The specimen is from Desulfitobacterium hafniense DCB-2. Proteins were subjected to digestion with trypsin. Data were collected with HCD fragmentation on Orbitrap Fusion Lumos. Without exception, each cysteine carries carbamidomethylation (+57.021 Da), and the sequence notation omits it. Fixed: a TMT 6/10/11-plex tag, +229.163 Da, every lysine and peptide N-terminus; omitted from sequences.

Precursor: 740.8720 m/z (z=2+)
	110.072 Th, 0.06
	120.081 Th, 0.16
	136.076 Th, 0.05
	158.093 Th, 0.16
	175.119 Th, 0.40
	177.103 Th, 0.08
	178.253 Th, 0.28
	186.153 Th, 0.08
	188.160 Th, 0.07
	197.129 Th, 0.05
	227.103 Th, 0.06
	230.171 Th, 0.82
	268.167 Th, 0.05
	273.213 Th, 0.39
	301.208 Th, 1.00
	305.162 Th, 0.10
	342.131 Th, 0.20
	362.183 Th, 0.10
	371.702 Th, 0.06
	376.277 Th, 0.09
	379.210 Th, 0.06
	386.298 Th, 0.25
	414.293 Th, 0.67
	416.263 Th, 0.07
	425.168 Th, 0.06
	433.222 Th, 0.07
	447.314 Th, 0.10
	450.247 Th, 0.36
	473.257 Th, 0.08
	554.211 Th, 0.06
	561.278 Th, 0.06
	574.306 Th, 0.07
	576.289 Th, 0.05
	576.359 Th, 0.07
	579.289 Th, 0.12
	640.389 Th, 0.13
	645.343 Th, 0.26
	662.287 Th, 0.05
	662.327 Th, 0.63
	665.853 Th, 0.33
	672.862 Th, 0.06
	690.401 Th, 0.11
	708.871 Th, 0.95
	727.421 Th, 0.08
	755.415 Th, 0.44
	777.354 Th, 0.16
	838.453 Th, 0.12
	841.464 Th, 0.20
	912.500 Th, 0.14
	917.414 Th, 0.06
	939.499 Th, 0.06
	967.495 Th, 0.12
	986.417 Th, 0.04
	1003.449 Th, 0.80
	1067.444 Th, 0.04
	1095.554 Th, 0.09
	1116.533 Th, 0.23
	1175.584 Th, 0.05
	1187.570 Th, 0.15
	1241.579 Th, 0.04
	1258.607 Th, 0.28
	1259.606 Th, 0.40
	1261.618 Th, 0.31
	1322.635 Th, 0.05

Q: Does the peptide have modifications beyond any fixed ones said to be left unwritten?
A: Yes. To report: oxidation on M6.

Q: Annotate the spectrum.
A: [(301.21, "b1+"), (708.87, "precursor-CH4SO++"), (230.17, "intact tag"), (1003.45, "y9-CH4SO+"), (414.29, "b2+"), (662.33, "y6-CH4SO+"), (755.42, "b5+"), (175.12, "y1+"), (273.21, "a1+"), (450.25, "y4+"), (386.30, "a2+"), (1116.53, "y10-CH4SO+"), (342.13, "int(PED)"), (777.35, "y7-CH4SO+"), (158.09, "y1-NH3+"), (120.08, "immonium F"), (640.39, "b4+"), (579.29, "y5+"), (967.50, "b7-CH4SO+"), (838.45, "b6-CH4SO+"), (362.18, "y3-NH3+"), (305.16, "y2-NH3+"), (1095.55, "b9-CH4SO+"), (727.42, "a5+"), (433.22, "y4-NH3+"), (379.21, "y3+"), (561.28, "y5-H2O+"), (1067.44, "y9+")]

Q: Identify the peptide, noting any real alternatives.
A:
1. ALPEDM(+15.99)EAGFR | 99%

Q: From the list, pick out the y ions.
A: y1, y3, y4, y5 and y9.

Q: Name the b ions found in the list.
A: b1, b2, b4 and b5.

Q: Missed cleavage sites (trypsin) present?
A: No missed sites.